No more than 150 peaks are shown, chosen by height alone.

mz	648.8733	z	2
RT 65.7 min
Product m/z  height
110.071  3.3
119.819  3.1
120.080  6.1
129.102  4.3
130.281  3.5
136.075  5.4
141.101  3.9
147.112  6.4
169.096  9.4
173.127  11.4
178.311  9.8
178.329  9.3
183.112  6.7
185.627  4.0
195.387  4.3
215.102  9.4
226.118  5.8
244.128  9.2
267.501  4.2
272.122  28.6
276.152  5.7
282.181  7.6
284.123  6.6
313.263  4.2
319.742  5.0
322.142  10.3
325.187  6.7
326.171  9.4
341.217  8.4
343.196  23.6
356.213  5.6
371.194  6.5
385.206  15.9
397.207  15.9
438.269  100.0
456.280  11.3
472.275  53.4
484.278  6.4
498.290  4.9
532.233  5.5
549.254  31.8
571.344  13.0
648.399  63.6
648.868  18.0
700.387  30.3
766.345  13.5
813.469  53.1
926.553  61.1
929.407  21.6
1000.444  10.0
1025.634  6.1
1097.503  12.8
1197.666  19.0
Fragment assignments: y1 = 147.112, y2 = 276.152, y4 = 472.275, y5 = 571.344, y6 = 700.387, y7 = 813.469, y8 = 926.553, y9 = 1025.634, y11 = 1197.666, b2 = 215.102, b3 = 272.122, b4 = 371.194, b5 = 484.278, y1-H2O = 129.102, a3 = 244.128, a4 = 343.196, a5 = 456.280, p++ = 648.868, internal EVP = 326.171, internal N(+0.98)GVI = 385.206
Rank 1: VN(+0.98)GVIIEVPVEK [99%]
Monoisotopic mass: 1295.7337 Da; Mass error: -1.2 ppm; Bonds covered: 10 of 11; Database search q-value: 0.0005; Order not shown by the fragments: P9-V10

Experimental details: The study's record names Yarrowia lipolytica and Rhodotorula toruloides. The sample: strain: IFO0880; material: cells; method: label-free data-dependent acquisition, Orbitrap Fusion Lumos. Peptides were produced with trypsin as the protease. Ions fragmented via HCD.